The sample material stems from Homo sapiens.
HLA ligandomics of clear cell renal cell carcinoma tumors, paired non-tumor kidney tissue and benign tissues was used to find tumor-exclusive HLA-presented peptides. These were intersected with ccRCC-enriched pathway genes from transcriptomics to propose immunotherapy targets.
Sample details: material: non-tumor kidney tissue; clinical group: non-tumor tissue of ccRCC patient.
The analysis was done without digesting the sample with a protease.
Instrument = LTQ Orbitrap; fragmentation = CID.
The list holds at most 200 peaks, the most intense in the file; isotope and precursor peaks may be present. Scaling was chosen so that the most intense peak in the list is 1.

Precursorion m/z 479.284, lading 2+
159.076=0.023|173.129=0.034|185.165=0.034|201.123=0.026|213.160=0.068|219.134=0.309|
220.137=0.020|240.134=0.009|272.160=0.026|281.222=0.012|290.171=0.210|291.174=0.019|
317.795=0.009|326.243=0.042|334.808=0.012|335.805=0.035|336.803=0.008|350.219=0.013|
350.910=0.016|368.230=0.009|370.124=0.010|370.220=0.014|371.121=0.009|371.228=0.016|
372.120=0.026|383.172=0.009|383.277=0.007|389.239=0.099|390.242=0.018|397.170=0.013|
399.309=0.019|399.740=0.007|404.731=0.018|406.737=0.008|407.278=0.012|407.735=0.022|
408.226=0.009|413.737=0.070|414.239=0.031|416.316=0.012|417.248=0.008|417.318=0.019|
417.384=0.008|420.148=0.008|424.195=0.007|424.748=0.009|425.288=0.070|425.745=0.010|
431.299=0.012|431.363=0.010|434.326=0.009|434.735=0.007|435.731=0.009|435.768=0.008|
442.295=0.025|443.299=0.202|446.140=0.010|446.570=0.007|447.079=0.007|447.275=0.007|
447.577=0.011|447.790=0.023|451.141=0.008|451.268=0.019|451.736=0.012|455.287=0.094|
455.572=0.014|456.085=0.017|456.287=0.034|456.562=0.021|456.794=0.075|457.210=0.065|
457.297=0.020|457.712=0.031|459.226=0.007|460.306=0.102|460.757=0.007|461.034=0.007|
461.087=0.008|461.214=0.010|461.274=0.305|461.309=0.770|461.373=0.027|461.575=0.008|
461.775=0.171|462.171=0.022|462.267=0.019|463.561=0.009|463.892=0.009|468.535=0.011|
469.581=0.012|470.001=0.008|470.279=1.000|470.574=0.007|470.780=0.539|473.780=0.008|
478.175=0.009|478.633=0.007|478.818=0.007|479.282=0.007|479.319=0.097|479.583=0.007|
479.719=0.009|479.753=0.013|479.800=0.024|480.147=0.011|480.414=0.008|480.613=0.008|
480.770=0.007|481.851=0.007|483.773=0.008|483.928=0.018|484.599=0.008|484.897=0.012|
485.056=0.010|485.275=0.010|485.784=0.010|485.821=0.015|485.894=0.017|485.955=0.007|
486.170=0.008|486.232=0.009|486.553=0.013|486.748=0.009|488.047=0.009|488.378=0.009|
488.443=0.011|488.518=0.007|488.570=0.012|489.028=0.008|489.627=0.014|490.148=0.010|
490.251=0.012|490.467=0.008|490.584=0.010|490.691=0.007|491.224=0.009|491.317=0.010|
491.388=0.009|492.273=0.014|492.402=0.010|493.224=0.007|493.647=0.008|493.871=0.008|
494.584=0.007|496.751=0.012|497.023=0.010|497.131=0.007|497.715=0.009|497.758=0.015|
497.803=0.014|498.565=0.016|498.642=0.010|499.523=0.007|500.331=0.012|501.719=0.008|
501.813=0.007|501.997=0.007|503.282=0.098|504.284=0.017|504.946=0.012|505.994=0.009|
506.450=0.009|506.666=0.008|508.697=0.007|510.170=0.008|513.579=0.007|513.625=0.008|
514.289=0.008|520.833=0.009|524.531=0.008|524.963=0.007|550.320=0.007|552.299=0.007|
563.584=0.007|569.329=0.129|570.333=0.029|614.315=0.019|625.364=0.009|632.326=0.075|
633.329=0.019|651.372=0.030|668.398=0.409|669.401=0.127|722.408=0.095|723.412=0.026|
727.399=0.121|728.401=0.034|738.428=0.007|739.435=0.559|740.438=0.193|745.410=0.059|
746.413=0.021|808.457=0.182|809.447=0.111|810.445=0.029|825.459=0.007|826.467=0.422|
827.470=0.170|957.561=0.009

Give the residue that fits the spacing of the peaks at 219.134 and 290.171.
Observed difference: 71.037. Matching residue: alanine (A). Residue mass: 71.037.

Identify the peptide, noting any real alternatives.
VLIENVASL
Posterior probability: 0.99

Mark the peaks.
470.279 = precursor-H2O²⁺ | 739.435 = b7 | 470.780 = precursor-H2O²⁺+i | 826.467 = b8 | 668.398 = b6 | 219.134 = y2 | 290.171 = y3 | 740.438 = b7+i | 808.457 = b8-H2O | 827.470 = b8+i | 569.329 = b5 | 669.401 = b6+i | 727.399 = y7-H2O | 809.447 = b8-NH3 | 389.239 = y4 | 503.282 = y5 | 722.408 = b7-NH3 | 455.287 = b4 | 632.326 = y6 | 213.160 = b2 | 745.410 = y7 | 326.243 = b3 | 456.287 = b4+i | 728.401 = y7-H2O+i | 185.165 = a2 | 651.372 = b6-NH3 | 570.333 = b5+i | 810.445 = b8-NH3+i | 272.160 = y3-H2O | 723.412 = b7-NH3+i | 201.123 = y2-H2O | 159.076 = AS internal | 746.413 = y7+i | 220.137 = y2+i | 291.174 = y3+i | 614.315 = y6-H2O | 633.329 = y6+i | 390.242 = y4+i | 504.284 = y5+i | 371.228 = y4-H2O | 485.275 = y5-H2O | 957.561 = precursor | 479.282 = precursor²⁺ | 552.299 = b5-NH3

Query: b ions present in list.
b2, b3, b4, b5, b6, b7 and b8.

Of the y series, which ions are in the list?
y2, y3, y4, y5, y6 and y7.